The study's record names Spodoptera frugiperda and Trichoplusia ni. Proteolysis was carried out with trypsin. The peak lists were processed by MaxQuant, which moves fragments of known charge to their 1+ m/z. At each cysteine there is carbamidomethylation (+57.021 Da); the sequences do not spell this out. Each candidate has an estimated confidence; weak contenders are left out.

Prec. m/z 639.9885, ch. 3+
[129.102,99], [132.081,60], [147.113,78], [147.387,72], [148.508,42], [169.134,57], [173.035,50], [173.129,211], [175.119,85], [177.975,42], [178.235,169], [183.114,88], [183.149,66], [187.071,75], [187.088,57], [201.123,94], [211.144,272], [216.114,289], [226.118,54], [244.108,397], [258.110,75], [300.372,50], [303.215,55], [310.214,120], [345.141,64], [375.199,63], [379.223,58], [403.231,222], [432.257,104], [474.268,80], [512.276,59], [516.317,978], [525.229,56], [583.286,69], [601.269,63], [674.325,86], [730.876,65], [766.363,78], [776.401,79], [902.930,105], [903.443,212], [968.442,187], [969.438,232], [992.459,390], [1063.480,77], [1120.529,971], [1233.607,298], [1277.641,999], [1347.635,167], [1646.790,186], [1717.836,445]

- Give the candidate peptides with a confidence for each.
  ISAGELNLGASEQTDERK
Est. probability: 99%
Alternatives: none close

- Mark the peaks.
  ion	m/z
y1-H2O	129.102
y1	147.113
a2	173.129
b2-H2O	183.114
b2	201.123
int. AGE	258.110
y2	303.215
int. SEQ	345.141
y3	432.257
y12^2+	674.325
y13^2+	730.876
y6	776.401
y17^2+	902.930
y8	992.459
y10	1120.529
y11	1233.607
y12	1347.635
y15	1646.790
y16	1717.836